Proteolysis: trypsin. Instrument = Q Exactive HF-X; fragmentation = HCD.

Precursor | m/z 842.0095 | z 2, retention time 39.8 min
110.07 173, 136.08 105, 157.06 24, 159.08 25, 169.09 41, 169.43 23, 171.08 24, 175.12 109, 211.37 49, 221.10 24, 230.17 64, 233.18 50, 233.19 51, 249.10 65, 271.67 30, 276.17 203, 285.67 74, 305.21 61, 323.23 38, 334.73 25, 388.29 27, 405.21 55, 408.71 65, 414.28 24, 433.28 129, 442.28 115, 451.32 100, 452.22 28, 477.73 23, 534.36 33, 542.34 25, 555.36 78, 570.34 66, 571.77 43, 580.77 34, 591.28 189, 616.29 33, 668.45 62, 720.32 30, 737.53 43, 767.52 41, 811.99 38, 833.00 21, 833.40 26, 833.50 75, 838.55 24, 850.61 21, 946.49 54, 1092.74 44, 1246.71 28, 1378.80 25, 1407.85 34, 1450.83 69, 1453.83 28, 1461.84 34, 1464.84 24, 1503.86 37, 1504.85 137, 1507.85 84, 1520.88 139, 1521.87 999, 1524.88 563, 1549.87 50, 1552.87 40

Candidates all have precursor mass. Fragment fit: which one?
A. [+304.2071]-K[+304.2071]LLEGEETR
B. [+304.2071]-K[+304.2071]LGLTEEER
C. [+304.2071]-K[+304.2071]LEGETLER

A. The counts of b and y ions that match are 11 for A, 5 for B and 5 for C.

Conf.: confident
Ions assigned: y2 276.17 | y5 591.28 | y1 175.12 | parent-NH3++ 833.50 | intact tag 305.21 | y3 405.21 | y8 946.49 | b4 1092.74 | b1 737.53 | b7 1407.85 | y6 720.32 | y7 833.40 | b2 850.61 | parent-H2O++ 833.00